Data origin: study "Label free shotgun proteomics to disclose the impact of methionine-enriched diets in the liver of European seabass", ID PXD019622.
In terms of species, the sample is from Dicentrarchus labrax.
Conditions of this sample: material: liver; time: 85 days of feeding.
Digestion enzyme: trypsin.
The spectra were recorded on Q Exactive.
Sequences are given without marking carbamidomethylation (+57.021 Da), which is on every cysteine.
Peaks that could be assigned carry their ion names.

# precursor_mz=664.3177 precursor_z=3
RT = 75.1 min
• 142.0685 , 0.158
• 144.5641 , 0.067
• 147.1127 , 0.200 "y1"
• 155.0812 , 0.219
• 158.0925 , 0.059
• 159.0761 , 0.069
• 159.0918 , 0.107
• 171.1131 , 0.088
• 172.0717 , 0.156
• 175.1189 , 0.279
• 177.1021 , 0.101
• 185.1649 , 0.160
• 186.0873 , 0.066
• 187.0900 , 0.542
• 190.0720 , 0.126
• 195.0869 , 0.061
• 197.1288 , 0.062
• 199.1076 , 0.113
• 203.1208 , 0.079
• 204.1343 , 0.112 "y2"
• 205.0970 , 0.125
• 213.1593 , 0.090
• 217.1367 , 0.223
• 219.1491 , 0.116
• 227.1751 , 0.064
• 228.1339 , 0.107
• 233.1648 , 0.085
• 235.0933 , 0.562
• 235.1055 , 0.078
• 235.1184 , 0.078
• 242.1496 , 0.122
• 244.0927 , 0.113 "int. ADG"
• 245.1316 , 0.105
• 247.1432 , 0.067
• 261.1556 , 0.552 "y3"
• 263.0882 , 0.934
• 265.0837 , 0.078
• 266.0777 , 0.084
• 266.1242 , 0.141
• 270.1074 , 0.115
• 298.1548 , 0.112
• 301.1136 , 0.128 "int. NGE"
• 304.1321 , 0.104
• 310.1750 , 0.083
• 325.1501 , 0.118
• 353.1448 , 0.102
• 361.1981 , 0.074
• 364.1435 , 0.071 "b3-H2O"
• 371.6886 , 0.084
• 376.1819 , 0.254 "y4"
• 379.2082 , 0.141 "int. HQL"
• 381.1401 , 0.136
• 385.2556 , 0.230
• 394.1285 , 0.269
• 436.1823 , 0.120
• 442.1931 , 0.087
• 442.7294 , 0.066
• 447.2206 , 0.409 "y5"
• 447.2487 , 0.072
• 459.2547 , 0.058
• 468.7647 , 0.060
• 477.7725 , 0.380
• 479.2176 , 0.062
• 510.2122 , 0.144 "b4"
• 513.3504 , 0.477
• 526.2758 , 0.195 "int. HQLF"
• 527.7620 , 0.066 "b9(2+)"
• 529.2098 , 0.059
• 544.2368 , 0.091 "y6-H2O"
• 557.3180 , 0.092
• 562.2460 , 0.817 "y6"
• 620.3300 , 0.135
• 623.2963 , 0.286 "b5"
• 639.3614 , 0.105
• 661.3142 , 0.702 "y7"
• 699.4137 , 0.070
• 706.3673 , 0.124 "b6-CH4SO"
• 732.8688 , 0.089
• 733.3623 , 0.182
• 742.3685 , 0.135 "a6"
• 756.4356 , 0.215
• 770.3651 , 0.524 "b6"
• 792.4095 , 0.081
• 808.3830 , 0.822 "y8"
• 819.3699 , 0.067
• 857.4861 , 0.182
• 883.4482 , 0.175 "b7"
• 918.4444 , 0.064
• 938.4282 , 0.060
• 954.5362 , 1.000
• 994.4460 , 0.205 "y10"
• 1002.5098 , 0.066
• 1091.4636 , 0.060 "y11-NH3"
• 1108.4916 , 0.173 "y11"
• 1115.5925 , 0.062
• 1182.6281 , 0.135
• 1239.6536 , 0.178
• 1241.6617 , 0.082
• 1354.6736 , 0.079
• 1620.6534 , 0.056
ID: M[Oxidation]PHQLFINGEFVDADGGK
Confidence: 0.99
Could also be: -
Modifications: oxidation on M1
Elemental formula: C88H131N23O28S
Calculated mass: 1989.9255 Da
Precursor mass error: +2.9 ppm
Matched intensity: 36%
Cleavages seen: 14 of 17
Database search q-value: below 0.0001
Precursor neutral mass: 1989.931 Da
Residues whose order the peaks leave open: M1-Q4